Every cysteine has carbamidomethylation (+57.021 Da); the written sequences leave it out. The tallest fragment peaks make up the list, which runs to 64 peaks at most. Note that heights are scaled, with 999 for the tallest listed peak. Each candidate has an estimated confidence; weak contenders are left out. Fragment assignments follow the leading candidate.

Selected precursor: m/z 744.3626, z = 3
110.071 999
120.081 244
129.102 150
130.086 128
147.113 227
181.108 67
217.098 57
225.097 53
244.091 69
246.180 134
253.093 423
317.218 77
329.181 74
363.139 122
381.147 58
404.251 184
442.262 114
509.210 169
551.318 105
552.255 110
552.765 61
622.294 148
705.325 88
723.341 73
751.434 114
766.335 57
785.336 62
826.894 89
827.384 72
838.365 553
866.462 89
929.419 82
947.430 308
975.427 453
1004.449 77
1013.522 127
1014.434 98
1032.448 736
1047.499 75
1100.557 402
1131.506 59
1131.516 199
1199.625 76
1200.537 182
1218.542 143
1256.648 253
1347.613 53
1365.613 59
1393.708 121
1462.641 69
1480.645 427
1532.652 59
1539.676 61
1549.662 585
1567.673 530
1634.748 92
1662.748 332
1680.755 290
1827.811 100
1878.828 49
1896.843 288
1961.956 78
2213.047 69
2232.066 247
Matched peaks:
147.113,y1 +K
246.180,y2 +V
317.218,y3 +A
404.251,y4 +S
551.318,y5 +F
751.434,y7 +SL
866.462,y8 +D
1013.522,y9 +F
1100.557,y10 +S
1199.625,y11 +V
1256.648,y12 +G
1393.708,y13 +H
1047.499,y19++
253.093,b2 +HD
381.147,b3 +Q
509.210,b4 +Q
622.294,b5 +L
723.341,b6 +T
838.365,b7 +D
975.427,b8 +H
1032.448,b9 +G
1131.516,b10 +V
1218.542,b11 +S
1365.613,b12 +F
1480.645,b13 +D
1567.673,b14 +S
1680.755,b15 +L
1827.811,b16 +F
129.102,y1-H2O
130.086,y1-NH3
1961.956,y18-NH3
363.139,b3-H2O
705.325,b6-H2O
1014.434,b9-H2O
1200.537,b11-H2O
1347.613,b12-H2O
1462.641,b13-H2O
1549.662,b14-H2O
1662.748,b15-H2O
1896.843,b17-H2O
225.097,a2
947.430,a8
1004.449,a9
1539.676,a14
244.091,int(DQ)
110.071,Imm-H
120.081,Imm-F
Plausible peptides:
1. HDQQLTDHGVSFDSLFSAVK, probability 99%
Elemental formula: C98H147N27O33
Cleavages seen: 19 of 19
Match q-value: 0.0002
Residues whose order the peaks leave open: none

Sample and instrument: Digestion protease: trypsin. Measured on Orbitrap Fusion Lumos.